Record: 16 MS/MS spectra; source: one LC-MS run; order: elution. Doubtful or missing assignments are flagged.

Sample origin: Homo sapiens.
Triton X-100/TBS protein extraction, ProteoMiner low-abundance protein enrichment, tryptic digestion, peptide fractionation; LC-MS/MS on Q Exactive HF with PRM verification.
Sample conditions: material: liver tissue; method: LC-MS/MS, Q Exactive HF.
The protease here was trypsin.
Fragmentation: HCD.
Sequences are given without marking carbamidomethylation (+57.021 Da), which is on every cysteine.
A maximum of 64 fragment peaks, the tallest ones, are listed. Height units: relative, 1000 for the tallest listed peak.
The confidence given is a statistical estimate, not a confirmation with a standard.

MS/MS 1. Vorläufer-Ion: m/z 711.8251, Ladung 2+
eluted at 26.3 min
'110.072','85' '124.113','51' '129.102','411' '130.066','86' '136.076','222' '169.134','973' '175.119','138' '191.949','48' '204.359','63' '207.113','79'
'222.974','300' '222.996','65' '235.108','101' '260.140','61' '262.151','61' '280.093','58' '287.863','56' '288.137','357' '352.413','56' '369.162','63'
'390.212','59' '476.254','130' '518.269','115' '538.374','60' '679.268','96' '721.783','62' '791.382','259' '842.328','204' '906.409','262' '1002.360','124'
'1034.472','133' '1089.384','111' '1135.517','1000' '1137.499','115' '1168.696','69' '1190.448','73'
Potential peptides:
1) (carb)-LMTQDCLQQSR: near certain
Error: -2.4 ppm; Intensity explained: 46%
Ions assigned:
a1 129.10
y1 175.12
a2 260.14
y2 262.15
b2 288.14
y3 390.21
y4 518.27
y6 791.38
y7 906.41
y8 1034.47
y9 1135.52

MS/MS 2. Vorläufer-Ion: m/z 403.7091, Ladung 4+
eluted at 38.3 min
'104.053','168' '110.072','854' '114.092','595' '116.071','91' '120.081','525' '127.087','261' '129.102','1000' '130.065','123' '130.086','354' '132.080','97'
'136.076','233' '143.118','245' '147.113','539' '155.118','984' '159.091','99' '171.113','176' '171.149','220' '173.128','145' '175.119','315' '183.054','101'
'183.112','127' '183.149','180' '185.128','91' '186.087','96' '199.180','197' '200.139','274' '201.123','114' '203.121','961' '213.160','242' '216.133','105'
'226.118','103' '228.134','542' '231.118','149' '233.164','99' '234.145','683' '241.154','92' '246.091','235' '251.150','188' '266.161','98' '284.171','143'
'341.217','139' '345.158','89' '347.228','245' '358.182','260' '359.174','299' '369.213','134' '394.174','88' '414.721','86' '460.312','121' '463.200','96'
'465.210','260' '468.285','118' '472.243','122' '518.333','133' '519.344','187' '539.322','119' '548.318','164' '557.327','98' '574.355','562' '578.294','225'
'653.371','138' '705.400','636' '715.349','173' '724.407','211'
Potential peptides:
1) DKDLNTPLHLACSK: near certain
Error: -0.8 ppm; Intensity explained: 30%
Ions assigned:
imm. H 110.07
y1-H2O 129.10
y1-NH3 130.09
y1 147.11
a2 216.13
b2-H2O 226.12
y2 234.15
int LAC 345.16
y6++ 358.18
y3 394.17
y7++ 414.72
y4 465.21
b4 472.24
y5 578.29
y6 715.35

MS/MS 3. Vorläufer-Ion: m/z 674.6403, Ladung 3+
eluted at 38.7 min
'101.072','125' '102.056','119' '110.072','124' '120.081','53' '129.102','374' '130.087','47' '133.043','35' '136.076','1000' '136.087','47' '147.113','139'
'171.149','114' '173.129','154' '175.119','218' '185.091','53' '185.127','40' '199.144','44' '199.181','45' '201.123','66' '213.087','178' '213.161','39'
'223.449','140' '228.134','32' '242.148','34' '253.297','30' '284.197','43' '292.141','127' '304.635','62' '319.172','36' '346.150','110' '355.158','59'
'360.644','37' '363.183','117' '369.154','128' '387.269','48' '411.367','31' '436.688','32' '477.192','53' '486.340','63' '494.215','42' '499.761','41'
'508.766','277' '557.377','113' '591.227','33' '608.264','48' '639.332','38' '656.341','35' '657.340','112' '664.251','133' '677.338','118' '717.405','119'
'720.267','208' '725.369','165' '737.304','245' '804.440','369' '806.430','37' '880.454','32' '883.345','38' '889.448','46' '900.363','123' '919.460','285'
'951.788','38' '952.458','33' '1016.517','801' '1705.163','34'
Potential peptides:
1) (ac)-MAHAM(ox)NEYPDSCAVLVR: likely
2) (ac)-M(ox)AHAMNEYPDSCAVLVR: long shot
The doubt is over which residue is modified.
Ions assigned for the first candidate:
imm. E 102.06
imm. H 110.07
imm. C(cam) 133.04
imm. Y 136.08
y1 175.12
int PD-CO 185.09
int PD 213.09
int VL 213.16
int AVL 284.20
y3 387.27
y4 486.34
y9-H2O++ 499.76
y9++ 508.77
y5 557.38
y6 717.41
y7 804.44
y8 919.46
y9 1016.52

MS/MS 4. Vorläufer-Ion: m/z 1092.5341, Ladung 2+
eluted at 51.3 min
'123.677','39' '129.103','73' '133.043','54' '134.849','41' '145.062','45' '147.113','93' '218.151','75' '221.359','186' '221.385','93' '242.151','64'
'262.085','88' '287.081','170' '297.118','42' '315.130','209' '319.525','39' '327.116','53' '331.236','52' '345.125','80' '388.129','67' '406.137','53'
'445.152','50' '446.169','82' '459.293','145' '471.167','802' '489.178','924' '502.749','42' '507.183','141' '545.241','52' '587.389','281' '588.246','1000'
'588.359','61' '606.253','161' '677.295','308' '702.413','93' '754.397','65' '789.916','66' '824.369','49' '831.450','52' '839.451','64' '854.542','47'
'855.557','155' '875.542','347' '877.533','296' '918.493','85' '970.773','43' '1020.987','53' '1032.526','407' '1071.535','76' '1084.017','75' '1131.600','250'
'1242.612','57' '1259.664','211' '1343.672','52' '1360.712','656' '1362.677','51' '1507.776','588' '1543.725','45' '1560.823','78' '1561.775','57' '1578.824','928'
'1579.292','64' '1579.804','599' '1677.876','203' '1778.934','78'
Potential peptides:
1) (carb)-TCTTVAFTQVNSEDKGALAK: near certain
Error: +0.4 ppm; Intensity explained: 68%
Ions assigned:
y1-H2O 129.10
imm. C(cam) 133.04
b1 145.06
y1 147.11
y2 218.15
int GAL 242.15
int CT 262.09
b2-H2O 287.08
y3 331.24
b3-H2O 388.13
b3 406.14
y5 459.29
b4-H2O 489.18
b4 507.18
y6 587.39
b5-H2O 588.25
b5 606.25
b6 677.30
y7 702.41
y14++ 754.40
y15++ 789.92
b7 824.37
y8 831.45
y16++ 839.45
y9 918.49
y10 1032.53
precursor-NH3++ 1084.02
y11 1131.60
y12-NH3 1242.61
y12 1259.66
y13-NH3 1343.67
y13 1360.71
y14 1507.78
y15-H2O 1560.82
y15-NH3 1561.78
y15 1578.82
y16 1677.88
y17 1778.93

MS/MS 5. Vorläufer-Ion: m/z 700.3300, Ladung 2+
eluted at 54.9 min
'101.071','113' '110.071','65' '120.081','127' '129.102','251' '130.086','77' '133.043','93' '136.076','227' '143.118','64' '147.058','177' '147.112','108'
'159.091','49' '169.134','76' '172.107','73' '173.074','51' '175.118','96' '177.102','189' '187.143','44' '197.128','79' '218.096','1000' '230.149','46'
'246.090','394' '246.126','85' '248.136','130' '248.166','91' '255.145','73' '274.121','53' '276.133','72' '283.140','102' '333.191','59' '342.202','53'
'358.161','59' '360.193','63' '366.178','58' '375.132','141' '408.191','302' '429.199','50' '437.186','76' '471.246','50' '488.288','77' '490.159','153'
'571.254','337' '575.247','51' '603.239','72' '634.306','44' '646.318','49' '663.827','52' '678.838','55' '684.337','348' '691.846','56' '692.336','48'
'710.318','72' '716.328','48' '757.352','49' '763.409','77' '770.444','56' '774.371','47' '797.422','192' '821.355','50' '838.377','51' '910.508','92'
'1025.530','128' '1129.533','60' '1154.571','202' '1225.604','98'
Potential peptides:
1) (carb)-MAEDLILYCTK: very likely
Error: -4.9 ppm; Intensity explained: 64%
Ions assigned:
y1-H2O 129.10
y1-NH3 130.09
imm. C(cam) 133.04
imm. Y 136.08
a1 147.06
y1 147.11
a2 218.10
y2-H2O 230.15
b2 246.09
int DLI 342.20
int EDL 358.16
b3 375.13
y3 408.19
int AEDL 429.20
int LYC 437.19
int EDLI 471.25
b4 490.16
y4 571.25
a5 575.25
b5 603.24
y5 684.34
b6 716.33
y6 797.42
y7 910.51
y8 1025.53
y9 1154.57
y10 1225.60

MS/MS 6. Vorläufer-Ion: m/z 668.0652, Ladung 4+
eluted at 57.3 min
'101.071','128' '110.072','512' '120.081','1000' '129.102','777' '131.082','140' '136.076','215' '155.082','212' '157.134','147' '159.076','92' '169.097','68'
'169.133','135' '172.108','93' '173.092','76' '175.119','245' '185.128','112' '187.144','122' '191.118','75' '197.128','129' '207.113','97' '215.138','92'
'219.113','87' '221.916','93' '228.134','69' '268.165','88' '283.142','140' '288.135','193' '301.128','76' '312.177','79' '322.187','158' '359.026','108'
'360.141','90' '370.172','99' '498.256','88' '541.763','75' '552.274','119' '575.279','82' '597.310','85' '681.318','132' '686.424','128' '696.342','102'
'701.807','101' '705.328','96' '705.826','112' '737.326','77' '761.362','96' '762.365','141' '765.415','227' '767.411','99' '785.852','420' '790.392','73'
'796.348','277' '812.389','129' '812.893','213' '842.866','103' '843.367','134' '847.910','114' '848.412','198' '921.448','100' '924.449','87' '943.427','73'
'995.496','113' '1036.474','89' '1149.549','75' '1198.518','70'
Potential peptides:
1) (carb)-KLTALDYHNPAGFNCKDETEFR: near certain
Error: -0.9 ppm; Intensity explained: 42%
Ions assigned:
imm. H 110.07
imm. F 120.08
imm. Y 136.08
b1 172.11
y1 175.12
b2-NH3 268.17
int NPA 283.14
y2 322.19
int ETE 360.14
b9-NH3++ 541.76
y4 552.27
y5 681.32
y11++ 701.81
y12++ 737.33
y13++ 785.85
y6 796.35
y14++ 842.87
y14++ 13C 843.37
y7 924.45
y9 1198.52

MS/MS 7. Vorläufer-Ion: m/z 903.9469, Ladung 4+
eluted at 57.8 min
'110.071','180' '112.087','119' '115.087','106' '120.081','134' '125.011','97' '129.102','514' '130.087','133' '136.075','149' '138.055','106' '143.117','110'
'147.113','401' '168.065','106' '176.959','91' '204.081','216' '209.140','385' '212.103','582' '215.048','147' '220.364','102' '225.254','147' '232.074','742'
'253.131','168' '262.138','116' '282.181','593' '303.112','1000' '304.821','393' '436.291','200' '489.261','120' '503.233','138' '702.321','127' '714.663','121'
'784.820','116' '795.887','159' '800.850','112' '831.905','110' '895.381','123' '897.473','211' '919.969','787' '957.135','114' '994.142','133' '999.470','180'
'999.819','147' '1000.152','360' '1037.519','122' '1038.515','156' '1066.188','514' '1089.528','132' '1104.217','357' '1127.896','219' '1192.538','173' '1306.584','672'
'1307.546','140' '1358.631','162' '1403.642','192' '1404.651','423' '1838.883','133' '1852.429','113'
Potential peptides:
1) ACALSIEESCRPGDKVPPIKPNAGEESVMNLDK via the M+1 peak: very likely
Intensity explained: 54%
Ions assigned:
imm. R-NH3 112.09
y1-H2O 129.10
y1-NH3 130.09
y1 147.11
a2 204.08
int PN 212.10
b2 232.07
y2 262.14
b3 303.11
int PPIK 436.29
y4 489.26
b5 503.23
y13++ 702.32
y17++ 919.97
y27+++ 999.47
y29+++ 1066.19
y11 1192.54
y12 1306.58
y13 1403.64
y13 13C 1404.65

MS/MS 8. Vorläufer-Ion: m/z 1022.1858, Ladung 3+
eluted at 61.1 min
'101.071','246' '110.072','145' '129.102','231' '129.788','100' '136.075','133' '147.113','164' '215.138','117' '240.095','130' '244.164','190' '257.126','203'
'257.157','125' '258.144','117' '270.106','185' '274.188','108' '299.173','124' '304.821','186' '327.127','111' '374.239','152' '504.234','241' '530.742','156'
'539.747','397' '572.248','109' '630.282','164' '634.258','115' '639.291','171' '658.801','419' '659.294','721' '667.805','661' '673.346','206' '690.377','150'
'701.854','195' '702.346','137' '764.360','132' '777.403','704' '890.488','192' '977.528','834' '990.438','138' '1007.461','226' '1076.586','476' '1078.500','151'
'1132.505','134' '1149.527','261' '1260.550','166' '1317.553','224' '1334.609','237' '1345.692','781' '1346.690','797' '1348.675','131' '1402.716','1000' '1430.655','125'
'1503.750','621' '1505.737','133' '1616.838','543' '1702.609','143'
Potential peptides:
1) QQHEQLNEAAQGILTGPGDVSLSTSQVQK via the M+1 peak: very likely
Intensity explained: 88%
Ions assigned:
a1 101.07
imm. H 110.07
y1-H2O 129.10
y1 147.11
int LT 215.14
b2-NH3 240.10
b2 257.13
y2-NH3 258.14
int PGD 270.11
int GPGD 327.13
y3 374.24
b8++ 504.23
b9-H2O++ 530.74
b9++ 539.75
b11-H2O++ 630.28
b5-NH3 634.26
b11++ 639.29
b12-H2O++ 658.80
b12-NH3++ 659.29
b12++ 667.81
y13++ 673.35
y6 690.38
y14++ 701.85
b6 764.36
y7 777.40
y8 890.49
y9 977.53
b8-NH3 990.44
b8 1007.46
y10 1076.59
b9 1078.50
b10-NH3 1132.51
b10 1149.53
b11-NH3 1260.55
b12 1334.61
y13 1345.69
y13 13C 1346.69
y14 1402.72
b13-NH3 1430.66
y15 1503.75
y16 1616.84

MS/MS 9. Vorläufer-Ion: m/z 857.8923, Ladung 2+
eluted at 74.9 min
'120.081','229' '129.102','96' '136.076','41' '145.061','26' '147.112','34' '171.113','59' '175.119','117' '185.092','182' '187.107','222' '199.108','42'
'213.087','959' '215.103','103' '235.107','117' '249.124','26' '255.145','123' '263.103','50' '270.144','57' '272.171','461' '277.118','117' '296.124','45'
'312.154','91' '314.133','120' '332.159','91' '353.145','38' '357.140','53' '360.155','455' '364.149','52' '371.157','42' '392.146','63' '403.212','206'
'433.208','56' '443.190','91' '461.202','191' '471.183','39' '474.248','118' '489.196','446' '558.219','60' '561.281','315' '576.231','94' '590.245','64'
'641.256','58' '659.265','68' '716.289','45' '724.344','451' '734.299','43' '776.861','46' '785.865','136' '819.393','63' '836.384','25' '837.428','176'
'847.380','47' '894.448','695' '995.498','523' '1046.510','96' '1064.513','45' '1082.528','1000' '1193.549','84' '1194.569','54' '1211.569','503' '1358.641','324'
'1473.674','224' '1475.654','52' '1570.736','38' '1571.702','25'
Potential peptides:
1) (carb)-TPDFESTGLYSAMPR: near certain
Error: +1.9 ppm; Intensity explained: 79%
Ions assigned:
imm. F 120.08
imm. Y 136.08
b1 145.06
int GL 171.11
y1 175.12
int PD-CO 185.09
int PD 213.09
int DF-CO 235.11
int FE-CO 249.12
y2-NH3 255.15
int DF 263.10
y2 272.17
int FE 277.12
b3 357.14
int PDF 360.16
int FES 364.15
int DFE 392.15
y3 403.21
y4 474.25
int PDFE 489.20
y5 561.28
int PDFES 576.23
y6 724.34
y14-H2O++ 776.86
y14++ 785.87
y7 837.43
y8 894.45
y9 995.50
y10-H2O 1064.51
y10 1082.53
y11 1211.57
y12 1358.64
y13 1473.67

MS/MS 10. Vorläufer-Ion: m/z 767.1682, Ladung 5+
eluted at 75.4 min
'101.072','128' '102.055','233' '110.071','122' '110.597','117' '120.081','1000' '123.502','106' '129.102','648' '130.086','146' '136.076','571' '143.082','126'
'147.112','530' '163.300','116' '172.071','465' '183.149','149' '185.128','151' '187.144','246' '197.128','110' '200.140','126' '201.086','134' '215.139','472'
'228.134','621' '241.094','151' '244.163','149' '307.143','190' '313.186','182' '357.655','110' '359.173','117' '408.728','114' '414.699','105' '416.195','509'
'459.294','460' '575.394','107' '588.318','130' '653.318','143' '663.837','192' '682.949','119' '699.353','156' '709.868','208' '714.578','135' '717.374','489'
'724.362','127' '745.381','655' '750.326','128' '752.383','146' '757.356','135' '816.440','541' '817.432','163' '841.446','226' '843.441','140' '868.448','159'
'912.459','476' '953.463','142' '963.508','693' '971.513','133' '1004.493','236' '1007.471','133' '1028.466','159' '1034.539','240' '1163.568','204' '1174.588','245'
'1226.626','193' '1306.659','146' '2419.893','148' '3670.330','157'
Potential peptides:
1) NGSFWRPPPLNPYLHGMSEEQETEAFVEEPSKK via the M+1 peak: toss-up
2) NGSFWRPPPLNPYLHGMSEEQ(deam)ETEAFVEEPSKK: long shot
3) NGSFWRPPPLN(deam)PYLHGMSEEQETEAFVEEPSKK: long shot
Ions assigned for the first candidate:
imm. Q 101.07
imm. E 102.06
imm. H 110.07
imm. F 120.08
y1-H2O 129.10
y1-NH3 130.09
imm. Y 136.08
y1 147.11
b2 172.07
b3-H2O 241.09
int PSK 313.19
y7++ 408.73
b7-NH3++ 414.70
y4 459.29
y6-H2O 699.35
y6 717.37
y7 816.44
y8 963.51
y9 1034.54

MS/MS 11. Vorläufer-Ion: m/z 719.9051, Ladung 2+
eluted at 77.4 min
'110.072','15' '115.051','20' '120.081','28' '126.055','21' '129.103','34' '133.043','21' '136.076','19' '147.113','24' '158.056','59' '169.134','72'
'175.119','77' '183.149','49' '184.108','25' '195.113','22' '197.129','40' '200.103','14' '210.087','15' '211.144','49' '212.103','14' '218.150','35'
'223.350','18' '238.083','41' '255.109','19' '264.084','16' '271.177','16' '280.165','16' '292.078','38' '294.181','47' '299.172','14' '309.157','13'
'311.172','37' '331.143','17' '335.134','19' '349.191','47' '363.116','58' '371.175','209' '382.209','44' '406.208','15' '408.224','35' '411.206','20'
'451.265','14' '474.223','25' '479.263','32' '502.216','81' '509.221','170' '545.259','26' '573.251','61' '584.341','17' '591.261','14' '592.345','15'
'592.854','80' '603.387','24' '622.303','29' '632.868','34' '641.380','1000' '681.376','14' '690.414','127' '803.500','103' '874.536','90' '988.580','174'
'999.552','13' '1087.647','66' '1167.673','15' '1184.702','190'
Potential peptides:
1) (carb)-NPPVNAISTTLLR: near certain
Error: +1.2 ppm; Intensity explained: 66%
Ions assigned:
b1 158.06
int PV-CO 169.13
y1 175.12
int PP 195.11
int PV 197.13
b2-NH3 238.08
b2 255.11
y2-NH3 271.18
int PPV 294.18
int NAI 299.17
int PVN 311.17
b3-NH3 335.13
int PVNA 382.21
int PPVN 408.22
int PPVNA 479.26
y11-NH3++ 584.34
int PPVNAI 592.35
y11++ 592.85
y5 603.39
y12-NH3++ 632.87
y12++ 641.38
y6 690.41
y7 803.50
y8 874.54
y9 988.58
y10 1087.65
y11-NH3 1167.67
y11 1184.70

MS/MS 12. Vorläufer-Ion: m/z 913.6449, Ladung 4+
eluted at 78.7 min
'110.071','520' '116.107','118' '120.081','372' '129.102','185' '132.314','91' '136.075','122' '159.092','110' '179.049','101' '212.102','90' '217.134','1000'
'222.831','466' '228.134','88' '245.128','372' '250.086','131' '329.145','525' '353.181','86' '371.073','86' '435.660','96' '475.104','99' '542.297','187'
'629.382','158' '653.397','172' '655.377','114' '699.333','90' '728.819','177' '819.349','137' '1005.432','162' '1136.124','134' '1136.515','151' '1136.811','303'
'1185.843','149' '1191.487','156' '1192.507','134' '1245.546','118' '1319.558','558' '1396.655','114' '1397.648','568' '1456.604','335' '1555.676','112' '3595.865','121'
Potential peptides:
1) PFTTYDADHDSSNSNCAVIVHGAWWYASCYR via the M+1 peak: toss-up
Ions assigned:
imm. H 110.07
imm. F 120.08
imm. Y 136.08
imm. W 159.09
a2 217.13
b2 245.13
y11++ 728.82
y6 819.35
y7 1005.43
y8 1191.49
y20-NH3++ 1192.51
y10 1319.56
y11 1456.60
y12 1555.68

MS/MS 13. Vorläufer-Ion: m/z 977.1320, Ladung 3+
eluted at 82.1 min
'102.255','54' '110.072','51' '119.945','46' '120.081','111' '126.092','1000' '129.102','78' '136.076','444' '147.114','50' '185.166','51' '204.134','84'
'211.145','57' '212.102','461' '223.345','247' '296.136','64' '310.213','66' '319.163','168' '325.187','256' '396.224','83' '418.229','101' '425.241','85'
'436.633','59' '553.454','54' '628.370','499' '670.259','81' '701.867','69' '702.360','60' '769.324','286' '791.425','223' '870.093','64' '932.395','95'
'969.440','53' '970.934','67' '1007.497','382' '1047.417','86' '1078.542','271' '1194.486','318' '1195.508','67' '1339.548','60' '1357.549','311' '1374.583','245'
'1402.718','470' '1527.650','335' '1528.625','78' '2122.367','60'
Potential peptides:
1) GTHMENVYDFYK(ac)PNLASEYPIVDGK: near certain
Error: +3.5 ppm; Intensity explained: 85%
Ions assigned:
imm. H 110.07
imm. F 120.08
imm. K(ac)-NH3 126.09
y1-H2O 129.10
imm. Y 136.08
y1 147.11
y2 204.13
int PI 211.15
int PN 212.10
b3 296.14
int PIV 310.21
y3 319.16
int PNL 325.19
y7++ 396.22
y4 418.23
int PIVD 425.24
y6 628.37
b6 670.26
y13++ 701.87
b7 769.32
y7 791.43
b8 932.40
y9 1007.50
b9 1047.42
y10 1078.54
b10 1194.49
b11-H2O 1339.55
b11 1357.55
y13 1402.72
b12 1527.65

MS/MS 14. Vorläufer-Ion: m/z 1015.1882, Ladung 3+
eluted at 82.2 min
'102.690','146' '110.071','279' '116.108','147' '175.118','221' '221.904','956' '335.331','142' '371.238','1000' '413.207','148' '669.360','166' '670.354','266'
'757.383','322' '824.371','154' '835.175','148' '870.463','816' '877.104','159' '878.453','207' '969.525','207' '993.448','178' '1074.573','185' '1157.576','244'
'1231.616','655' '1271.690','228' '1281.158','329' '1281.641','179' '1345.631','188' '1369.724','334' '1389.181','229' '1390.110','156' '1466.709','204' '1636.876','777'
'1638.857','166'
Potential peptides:
1) IGPSEVENALMEHPAVVETAVISSPDPVR: very likely
Error: +3.1 ppm; Intensity explained: 47%
Ions assigned:
imm. H 110.07
y1 175.12
y3 371.24
y6 670.35
y7 757.38
y8 870.46
y9 969.53
y22-H2O++ 1157.58
y13 1369.72
y16 1636.88

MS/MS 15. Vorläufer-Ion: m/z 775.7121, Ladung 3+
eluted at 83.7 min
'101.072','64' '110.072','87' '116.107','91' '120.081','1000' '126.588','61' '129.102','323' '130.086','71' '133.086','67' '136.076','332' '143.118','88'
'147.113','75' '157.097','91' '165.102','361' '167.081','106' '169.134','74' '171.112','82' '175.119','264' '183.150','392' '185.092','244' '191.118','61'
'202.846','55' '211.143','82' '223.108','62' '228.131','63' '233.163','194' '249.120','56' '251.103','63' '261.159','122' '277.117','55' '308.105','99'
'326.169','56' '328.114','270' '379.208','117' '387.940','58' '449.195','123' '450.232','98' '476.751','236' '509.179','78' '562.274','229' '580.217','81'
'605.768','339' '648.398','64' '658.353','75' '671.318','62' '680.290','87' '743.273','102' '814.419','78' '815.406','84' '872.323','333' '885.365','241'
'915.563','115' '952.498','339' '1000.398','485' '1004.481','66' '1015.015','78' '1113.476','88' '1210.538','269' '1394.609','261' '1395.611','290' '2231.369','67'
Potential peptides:
1) FLQNSLGAVPSPIDCYLCNR via the M+1 peak: very likely
Intensity explained: 58%
Ions assigned:
imm. Q 101.07
imm. F 120.08
imm. Y 136.08
int LG-CO 143.12
int PS-CO 157.10
int PS-H2O 167.08
int LG 171.11
y1 175.12
int PI-CO 183.15
int PS 185.09
int PI 211.14
int GAV 228.13
a2 233.16
b2 261.16
int PID 326.17
y3 449.20
y4 562.27
y9++ 605.77
b8-NH3 814.42
y6 885.37
y7 1000.40
y8 1113.48
y9 1210.54
y11 1394.61
y11 13C 1395.61

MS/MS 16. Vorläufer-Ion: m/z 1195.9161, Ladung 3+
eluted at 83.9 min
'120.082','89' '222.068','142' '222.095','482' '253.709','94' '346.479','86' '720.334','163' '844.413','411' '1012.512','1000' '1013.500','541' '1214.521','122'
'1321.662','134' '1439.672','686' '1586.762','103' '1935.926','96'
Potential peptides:
1) YIKDTYNNPVIYITENGFPQSDPAPLDDTQR via the M+1 peak: toss-up
Ions assigned:
imm. F 120.08
y13++ 720.33
y7 844.41
y9 1012.51
b11 1321.66
y13 1439.67
y14 1586.76